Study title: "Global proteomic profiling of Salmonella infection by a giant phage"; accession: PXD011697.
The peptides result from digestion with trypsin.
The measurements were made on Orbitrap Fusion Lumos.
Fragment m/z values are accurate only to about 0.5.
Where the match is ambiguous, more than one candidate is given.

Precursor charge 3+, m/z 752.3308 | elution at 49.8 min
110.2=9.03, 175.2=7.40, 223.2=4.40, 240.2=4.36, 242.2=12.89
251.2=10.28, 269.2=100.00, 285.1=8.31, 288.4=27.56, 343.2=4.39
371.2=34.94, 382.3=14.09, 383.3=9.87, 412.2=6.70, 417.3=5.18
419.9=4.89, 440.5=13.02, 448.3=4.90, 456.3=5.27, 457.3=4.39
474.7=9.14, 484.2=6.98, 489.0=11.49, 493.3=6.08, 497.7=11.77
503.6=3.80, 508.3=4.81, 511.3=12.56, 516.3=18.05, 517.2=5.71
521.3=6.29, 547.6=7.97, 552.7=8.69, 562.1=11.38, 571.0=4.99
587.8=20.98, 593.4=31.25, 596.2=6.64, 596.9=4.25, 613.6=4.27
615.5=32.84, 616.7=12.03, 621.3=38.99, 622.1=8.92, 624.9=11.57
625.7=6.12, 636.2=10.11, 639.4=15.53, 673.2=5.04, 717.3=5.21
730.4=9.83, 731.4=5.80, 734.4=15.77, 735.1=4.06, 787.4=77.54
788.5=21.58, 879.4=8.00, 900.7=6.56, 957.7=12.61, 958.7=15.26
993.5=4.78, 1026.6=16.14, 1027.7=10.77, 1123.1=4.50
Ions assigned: -
Peptide call: no reliable match
Precursor neutral mass: 2253.971 Da